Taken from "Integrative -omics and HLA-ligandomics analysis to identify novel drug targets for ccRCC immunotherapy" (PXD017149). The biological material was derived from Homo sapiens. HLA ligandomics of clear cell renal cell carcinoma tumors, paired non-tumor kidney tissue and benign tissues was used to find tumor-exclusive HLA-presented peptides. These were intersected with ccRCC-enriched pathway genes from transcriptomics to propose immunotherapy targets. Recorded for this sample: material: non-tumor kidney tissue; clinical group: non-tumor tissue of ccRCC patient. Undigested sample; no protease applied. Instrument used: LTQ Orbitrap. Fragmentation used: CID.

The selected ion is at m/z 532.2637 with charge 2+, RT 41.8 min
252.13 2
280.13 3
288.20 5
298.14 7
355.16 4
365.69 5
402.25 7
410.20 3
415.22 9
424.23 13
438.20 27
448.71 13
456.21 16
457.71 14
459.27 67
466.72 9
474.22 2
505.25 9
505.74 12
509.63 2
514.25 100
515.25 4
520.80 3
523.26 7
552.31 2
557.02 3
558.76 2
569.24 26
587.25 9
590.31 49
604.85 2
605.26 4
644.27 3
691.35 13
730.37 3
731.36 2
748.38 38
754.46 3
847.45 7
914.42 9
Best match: ESVGTMGNRL
Confidence: 99%
Formula: C42H74N14O16S; Precursor error: +0.1 ppm; Share of listed intensity explained: 58%; Source protein: Fructose-bisphosphate aldolase B (ALDOB, P05062); Taxon: Homo sapiens; Observed mass: 1062.513 Da; Stretches of unproven order: E1-S2
Peak identities:
y2	288.20
b3-H2O	298.14
b4-H2O	355.16
y7-H2O++	365.69
y3	402.25
y8-H2O++	415.22
y8++	424.23
b5-H2O	456.21
b9-H2O++	457.71
y4	459.27
b9++	466.72
b5	474.22
precursor-H2O++	523.26
b6-H2O	587.25
y5	590.31
b6	605.26
b7-H2O	644.27
y6	691.35
y7-H2O	730.37
y7-NH3	731.36
y7	748.38
y8	847.45
b9-H2O	914.42